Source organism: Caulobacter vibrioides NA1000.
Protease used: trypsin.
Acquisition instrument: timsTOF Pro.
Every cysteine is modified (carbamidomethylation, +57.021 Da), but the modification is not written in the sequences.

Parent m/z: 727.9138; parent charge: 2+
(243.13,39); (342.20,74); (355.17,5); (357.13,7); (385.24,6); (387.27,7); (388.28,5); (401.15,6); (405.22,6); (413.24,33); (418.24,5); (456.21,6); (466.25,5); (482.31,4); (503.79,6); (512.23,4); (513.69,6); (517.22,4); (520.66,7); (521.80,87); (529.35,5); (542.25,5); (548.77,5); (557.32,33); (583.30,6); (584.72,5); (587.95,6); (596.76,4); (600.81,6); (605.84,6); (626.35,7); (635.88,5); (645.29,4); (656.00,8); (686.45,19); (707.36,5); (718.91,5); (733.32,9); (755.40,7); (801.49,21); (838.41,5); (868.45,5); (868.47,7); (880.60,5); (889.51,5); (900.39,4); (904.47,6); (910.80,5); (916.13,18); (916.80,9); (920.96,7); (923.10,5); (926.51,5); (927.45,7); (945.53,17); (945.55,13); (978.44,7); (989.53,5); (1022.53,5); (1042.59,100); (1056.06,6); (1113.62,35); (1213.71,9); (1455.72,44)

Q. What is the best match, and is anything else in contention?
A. LEVAPGSDVTVVIR
Match confidence: high

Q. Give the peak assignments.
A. 243.13: b2 | 342.20: b3 | 387.27: y3 | 413.24: b4 | 521.80: y10^2+ | 557.32: y11^2+ | 686.45: y6 | 718.91: precursor-H2O^2+ | 801.49: y7 | 868.45: b9 | 945.53: y9 | 1042.59: y10 | 1113.62: y11

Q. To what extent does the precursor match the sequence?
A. Calc. m/z 727.9143, error -0.7 ppm.

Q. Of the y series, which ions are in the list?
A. y3, y6, y7, y9, y10 and y11.

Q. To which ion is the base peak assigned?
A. The signal at m/z 1042.59 is annotated y10: the last 10 residues (PGSDVTVVIR), charge 1+.